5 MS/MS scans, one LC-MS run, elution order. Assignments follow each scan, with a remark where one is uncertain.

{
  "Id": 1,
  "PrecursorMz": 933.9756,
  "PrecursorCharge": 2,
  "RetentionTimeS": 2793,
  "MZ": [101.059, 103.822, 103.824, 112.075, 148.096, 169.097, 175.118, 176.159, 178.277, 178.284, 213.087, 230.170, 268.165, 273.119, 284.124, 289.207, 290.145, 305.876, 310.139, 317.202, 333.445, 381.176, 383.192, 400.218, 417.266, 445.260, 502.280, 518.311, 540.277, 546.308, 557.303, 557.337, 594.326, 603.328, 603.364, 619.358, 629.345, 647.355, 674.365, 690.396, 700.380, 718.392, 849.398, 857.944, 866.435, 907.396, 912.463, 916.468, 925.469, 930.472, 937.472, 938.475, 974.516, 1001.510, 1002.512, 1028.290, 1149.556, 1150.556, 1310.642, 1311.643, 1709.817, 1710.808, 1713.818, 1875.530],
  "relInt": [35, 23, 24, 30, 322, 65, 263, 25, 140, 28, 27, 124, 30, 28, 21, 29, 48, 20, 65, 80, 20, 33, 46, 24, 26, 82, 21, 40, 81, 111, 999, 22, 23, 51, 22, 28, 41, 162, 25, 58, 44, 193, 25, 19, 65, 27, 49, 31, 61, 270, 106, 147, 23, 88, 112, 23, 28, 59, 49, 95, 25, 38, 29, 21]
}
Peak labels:
169.097 int. AP
175.118 y1
213.087 int. PD
230.170 tag ion
268.165 int. PAV
273.119 y2-NH3
284.124 int. APD
289.207 a1
290.145 y2
310.139 int. PPD
317.202 b1
381.176 int. PDAP
383.192 int. DPAV
417.266 a2
445.260 b2
518.311 a3
540.277 y5-NH3
546.308 b3
557.303 y5
619.358 a4
629.345 b4-H2O
647.355 b4
690.396 a5
700.380 b5-H2O
718.392 b5
866.435 y8
912.463 b7-H2O
930.472 b7
937.472 y9
1001.510 b8
1149.556 y11
1310.642 b11
Peptide: [+229.1629]-SQTTAPDAPPDPAVDR, 99%

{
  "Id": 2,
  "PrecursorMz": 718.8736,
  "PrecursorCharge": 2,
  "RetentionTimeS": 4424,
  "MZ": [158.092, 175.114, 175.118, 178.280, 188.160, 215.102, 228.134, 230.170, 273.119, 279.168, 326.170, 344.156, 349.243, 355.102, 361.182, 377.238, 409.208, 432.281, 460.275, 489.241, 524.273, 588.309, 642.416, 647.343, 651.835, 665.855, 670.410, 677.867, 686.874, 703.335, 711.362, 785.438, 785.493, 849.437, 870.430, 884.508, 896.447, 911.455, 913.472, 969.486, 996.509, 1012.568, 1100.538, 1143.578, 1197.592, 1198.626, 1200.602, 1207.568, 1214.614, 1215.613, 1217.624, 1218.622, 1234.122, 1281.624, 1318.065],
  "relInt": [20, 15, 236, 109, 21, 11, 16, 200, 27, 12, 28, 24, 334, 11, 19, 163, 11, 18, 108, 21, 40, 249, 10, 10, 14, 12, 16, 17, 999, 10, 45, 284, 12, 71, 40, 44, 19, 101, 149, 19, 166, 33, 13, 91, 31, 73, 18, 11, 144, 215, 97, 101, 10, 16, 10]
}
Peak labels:
158.092 y1-NH3
175.118 y1
230.170 tag ion
273.119 y2-NH3
326.170 int. PLD
344.156 y3-NH3
349.243 a1
361.182 y3
377.238 b1
460.275 b2-CH4SO
489.241 y4
524.273 b2
588.309 y5
670.410 b4-CH4SO
686.874 parent-CH4SO²⁺
703.335 y6
785.438 b5-CH4SO
849.437 b5
884.508 b6-CH4SO
896.447 y8-NH3
913.472 y8
996.509 y9-CH4SO
1012.568 b7-CH4SO
1198.626 b9-CH4SO
Peptide: [+229.1629]-FM[+15.9949]PLDVQADR, 99%

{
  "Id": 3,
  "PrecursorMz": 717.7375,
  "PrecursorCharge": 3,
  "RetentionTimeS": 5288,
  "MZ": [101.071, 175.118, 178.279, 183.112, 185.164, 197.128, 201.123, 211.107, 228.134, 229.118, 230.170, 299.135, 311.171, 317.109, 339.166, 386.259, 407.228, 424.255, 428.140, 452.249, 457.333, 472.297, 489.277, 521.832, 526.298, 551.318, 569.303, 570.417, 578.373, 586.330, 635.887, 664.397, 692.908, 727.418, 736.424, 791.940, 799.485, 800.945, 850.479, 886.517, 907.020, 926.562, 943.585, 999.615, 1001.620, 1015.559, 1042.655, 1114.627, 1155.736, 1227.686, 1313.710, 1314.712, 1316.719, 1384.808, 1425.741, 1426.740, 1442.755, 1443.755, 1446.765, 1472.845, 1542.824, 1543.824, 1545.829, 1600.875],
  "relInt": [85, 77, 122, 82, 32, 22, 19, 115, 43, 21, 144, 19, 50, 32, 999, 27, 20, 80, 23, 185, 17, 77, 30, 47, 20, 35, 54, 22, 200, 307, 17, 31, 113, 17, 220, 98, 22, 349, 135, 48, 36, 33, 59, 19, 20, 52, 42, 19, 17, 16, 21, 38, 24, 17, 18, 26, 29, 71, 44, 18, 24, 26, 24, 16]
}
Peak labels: -
Peptide: no reliable match

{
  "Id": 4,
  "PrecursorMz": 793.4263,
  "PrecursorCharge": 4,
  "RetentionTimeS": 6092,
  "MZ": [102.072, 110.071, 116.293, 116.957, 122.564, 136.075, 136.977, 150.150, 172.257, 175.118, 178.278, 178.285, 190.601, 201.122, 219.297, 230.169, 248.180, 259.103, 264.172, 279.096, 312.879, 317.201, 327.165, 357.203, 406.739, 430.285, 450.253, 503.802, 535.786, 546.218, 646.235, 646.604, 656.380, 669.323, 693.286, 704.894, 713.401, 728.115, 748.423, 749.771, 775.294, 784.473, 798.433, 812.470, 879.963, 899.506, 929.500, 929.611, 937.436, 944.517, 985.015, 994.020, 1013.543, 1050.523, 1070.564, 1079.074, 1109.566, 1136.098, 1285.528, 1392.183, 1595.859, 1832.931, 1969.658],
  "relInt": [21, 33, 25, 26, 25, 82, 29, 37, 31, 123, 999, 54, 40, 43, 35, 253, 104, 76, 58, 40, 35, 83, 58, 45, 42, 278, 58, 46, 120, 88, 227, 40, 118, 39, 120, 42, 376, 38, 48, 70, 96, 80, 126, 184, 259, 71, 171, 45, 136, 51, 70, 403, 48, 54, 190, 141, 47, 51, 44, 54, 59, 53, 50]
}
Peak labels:
136.075 imm(Y)
175.118 y1
201.122 int. IS
230.169 tag ion
259.103 int. SNG
317.201 b1
430.285 b2
656.380 b4
713.401 b5
784.473 a6
798.433 y11²⁺
812.470 b6
879.963 y12²⁺
899.506 b7
929.500 y13²⁺
937.436 y7
985.015 y14-H2O²⁺
994.020 y14²⁺
1013.543 b8
1050.523 y8
1070.564 b9
1079.074 y16²⁺
1136.098 y17²⁺
1595.859 y11
Peptide: [+229.1629]-SLPEGVSNGIEVYSTK[+229.1629]ISC[+57.0215]K[+100.0160]VTSR picked at isotope +1, 90%

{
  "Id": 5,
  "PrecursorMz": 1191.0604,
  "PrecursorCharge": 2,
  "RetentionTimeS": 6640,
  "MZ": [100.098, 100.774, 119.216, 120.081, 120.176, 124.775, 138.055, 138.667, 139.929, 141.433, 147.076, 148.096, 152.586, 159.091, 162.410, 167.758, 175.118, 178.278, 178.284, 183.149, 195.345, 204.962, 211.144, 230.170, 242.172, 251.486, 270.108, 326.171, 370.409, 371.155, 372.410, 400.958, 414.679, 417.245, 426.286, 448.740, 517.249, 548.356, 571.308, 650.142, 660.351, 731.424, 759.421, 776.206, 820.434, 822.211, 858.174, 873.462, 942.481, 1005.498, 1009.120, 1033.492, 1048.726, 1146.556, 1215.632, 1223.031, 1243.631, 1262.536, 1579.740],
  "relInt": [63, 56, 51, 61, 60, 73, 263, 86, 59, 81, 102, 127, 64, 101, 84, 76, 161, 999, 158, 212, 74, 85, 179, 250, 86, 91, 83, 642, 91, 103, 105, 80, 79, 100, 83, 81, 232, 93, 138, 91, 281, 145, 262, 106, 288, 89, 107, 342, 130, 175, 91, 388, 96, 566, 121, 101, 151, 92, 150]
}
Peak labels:
120.081 imm(F)
147.076 y1
230.170 tag ion
571.308 y5
660.351 b4
731.424 a5
759.421 b5
873.462 b6
1005.498 a7
1033.492 b7
1215.632 a9
1243.631 b9
Peptide: [+229.1629]-TNTNVNC[+57.0215]PIEC[+57.0215]FMPLDVQ, 90%

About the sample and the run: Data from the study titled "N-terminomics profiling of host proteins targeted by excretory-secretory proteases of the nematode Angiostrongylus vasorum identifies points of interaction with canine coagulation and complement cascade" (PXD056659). The study's record names Canis lupus familiaris and Angiostrongylus vasorum. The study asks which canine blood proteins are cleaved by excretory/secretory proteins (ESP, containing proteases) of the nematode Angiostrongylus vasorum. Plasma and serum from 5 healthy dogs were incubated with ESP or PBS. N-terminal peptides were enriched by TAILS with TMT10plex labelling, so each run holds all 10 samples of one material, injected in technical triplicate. ProteoMiner enrichment, reduction/alkylation, TMT10plex N-terminal labelling, pooling, trypsin digestion, HPG-ALD polymer negative selection (TAILS), C18 cleanup; nanoLC C18 Orbitrap Fusion Lumos DDA, HCD, positive mode. Proteins were subjected to digestion with trypsin. Fragmentation by HCD; spectra measured on Orbitrap Fusion Lumos.